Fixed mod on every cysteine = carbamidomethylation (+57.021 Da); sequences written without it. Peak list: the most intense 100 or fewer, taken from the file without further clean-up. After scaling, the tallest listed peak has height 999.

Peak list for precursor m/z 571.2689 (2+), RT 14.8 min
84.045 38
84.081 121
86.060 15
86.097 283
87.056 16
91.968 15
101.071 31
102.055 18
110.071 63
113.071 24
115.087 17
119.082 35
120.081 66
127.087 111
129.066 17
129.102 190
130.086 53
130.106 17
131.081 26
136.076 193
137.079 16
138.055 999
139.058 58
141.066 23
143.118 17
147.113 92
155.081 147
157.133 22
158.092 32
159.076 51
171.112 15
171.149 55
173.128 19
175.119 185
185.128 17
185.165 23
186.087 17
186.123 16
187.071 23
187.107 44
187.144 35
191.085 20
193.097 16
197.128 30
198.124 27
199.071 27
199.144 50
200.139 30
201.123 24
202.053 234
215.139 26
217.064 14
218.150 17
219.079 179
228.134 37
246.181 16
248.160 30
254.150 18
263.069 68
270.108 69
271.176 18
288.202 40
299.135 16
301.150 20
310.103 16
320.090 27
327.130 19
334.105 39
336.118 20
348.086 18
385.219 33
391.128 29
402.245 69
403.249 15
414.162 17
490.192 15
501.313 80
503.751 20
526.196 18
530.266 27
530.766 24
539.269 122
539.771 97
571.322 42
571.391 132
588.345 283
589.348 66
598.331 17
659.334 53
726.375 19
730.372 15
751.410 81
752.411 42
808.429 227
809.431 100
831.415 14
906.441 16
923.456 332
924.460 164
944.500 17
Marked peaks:
- L/I immonium, 86.097
- N immonium, 87.056
- Y immonium, 136.076
- Y immonium isotope, 137.079
- b2-CH4SO+, 155.081
- y1-NH3+, 158.092
- y1+, 175.119
- a2+, 191.085
- b2+, 219.079
- b3-CH4SO+, 270.108
- y2-NH3+, 271.176
- y2+, 288.202
- internal SVN, 301.150
- internal M[Oxidation]DG, 320.090
- b4-CH4SO+, 327.130
- b3+, 334.105
- internal DGY, 336.118
- y3-NH3+, 385.219
- b4+, 391.128
- y3+, 402.245
- y3+ isotope, 403.249
- b5-CH4SO+, 490.192
- y4+, 501.313
- parent-CH4SO++, 539.269
- parent-CH4SO++ isotope, 539.771
- y5+, 588.345
- y5+ isotope, 589.348
- y6+, 751.410
- y6+ isotope, 752.411
- y7+, 808.429
- y7+ isotope, 809.431
- y8+, 923.456
- y8+ isotope, 924.460
Plausible peptides:
#1 AM[Oxidation]DGYSVNIR (confidence 99%)
Modified residues: oxidation on M2
Elemental formula: C47H76N14O17S
Monoisotopic mass: 1140.5234 Da
Bonds covered: 8 of 9

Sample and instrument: The protease here was trypsin. Instrument = Q Exactive; fragmentation = HCD.